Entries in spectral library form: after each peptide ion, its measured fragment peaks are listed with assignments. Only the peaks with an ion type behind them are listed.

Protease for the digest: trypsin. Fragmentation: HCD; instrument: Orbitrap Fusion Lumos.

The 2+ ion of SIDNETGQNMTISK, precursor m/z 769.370
129.104, int 9 <y1-H2O>; 130.087, int 4 <y1-NH3>; 147.114, int 10 <y1>
173.130, int 100 <a2>; 201.125, int 26 <b2>; 216.137, int 6 <y2-H2O>
230.079, int 16 <int(DN)>; 234.147, int 39 <y2>; 244.096, int 6 <int(NE)>
316.153, int 13 <b3>; 347.231, int 18 <y3>; 359.121, int 10 <int(DNE)>
413.169, int 4 <b4-NH3>; 448.280, int 24 <y4>; 559.242, int 8 <b5>
579.320, int 14 <y5>; 693.366, int 18 <y6>; 804.404, int 5 <y7-NH3>
821.430, int 6 <y7>; 861.425, int 5 <y8-NH3>; 878.447, int 41 <y8>
961.488, int 5 <y9-H2O>; 962.474, int 4 <y9-NH3>; 979.496, int 55 <y9>
1108.546, int 13 <y10>; 1222.589, int 8 <y11>; 1320.584, int 5 <y12-NH3>
1337.602, int 16 <y12>
Est. probability: 99%

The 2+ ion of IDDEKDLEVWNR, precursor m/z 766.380
157.109, int 4 <y1-H2O>; 175.120, int 15 <y1>; 201.124, int 5 <a2>
229.120, int 12 <b2>; 245.078, int 8 <int(DE)>; 272.136, int 5 <y2-NH3>
289.165, int 9 <y2>; 344.147, int 20 <b3>; 358.163, int 9 <int(DLE)>
475.245, int 28 <y3>; 530.286, int 17 <y8^2>; 574.316, int 33 <y4>
585.804, int 12 <y9-H2O^2>; 594.807, int 11 <y9^2>; 601.291, int 5 <b5>
652.325, int 14 <y10^2>; 703.360, int 34 <y5>; 709.835, int 29 <y11^2>
716.309, int 8 <b6>; 757.377, int 8 <prec-H2O^2>; 816.444, int 54 <y6>
914.440, int 6 <y7-NH3>; 931.472, int 100 <y7>; 1059.560, int 31 <y8>
1188.614, int 13 <y9>; 1303.634, int 12 <y10>
Est. probability: 99%

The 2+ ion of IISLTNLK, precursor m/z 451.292
129.103, int 6 <y1-H2O>; 147.114, int 6 <y1>; 173.130, int 12 <int(IS-CO)>
198.089, int 2 <int(TN-H2O)>; 199.182, int 72 <a2>; 200.141, int 4 <int(NL-CO)>
201.125, int 15 <int(IS)>; 216.100, int 12 <int(TN)>; 227.177, int 11 <b2>
228.136, int 3 <int(NL)>; 260.199, int 10 <y2>; 284.163, int 6 <int(SLT-H2O)>
296.199, int 3 <b3-H2O>; 302.174, int 5 <int(SLT)>; 329.184, int 7 <int(LTN)>
357.217, int 9 <y3-NH3>; 374.243, int 15 <y3>; 416.217, int 12 <int(SLTN)>
458.265, int 7 <y4-NH3>; 475.292, int 24 <y4>; 588.377, int 9 <y5>
657.400, int 6 <y6-H2O>; 658.385, int 4 <y6-NH3>; 675.410, int 100 <y6>
770.484, int 4 <y7-H2O>; 788.496, int 19 <y7>
Est. probability: 99%